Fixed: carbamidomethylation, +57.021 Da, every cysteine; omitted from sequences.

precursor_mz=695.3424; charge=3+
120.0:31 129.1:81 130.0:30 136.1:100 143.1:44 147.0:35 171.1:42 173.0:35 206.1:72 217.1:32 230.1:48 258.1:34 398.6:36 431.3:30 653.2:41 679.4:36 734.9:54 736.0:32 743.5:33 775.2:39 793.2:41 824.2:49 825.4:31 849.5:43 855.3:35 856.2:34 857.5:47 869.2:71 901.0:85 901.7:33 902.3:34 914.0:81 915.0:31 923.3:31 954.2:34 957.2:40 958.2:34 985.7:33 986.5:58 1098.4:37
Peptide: LGLSEVQCVQDM[Oxidation]YNGVKK, 99%
Mods: oxidation on M12
Calculated monoisotopic mass: 2083.0078 Da
Mass error: -1.2 ppm
Matched intensity: 38%
Measured neutral mass: 2083.005 Da
Order not shown by the fragments: C8-V9, Q10-D11, M12-N14, G15-K17
Labelled peaks:
147.0,y1
431.3,y4
855.3,y7
1098.4,y9
679.4,y11²⁺
743.5,y12²⁺
793.2,y13²⁺
857.5,y14²⁺
901.0,y15²⁺
985.7,y17²⁺
171.1,b2
129.1,y1-H2O
143.1,a2
136.1,imm(Y)

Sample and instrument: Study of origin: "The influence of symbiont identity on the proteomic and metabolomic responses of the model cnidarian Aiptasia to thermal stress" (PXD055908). Material from Exaiptasia diaphana was analysed. Recorded for this sample: material: host tissue fraction (symbionts removed). The proteins had been digested by trypsin. Note that the data were acquired on Orbitrap Fusion Lumos with HCD fragmentation. MS2 resolution: low (0.5 m/z tolerance).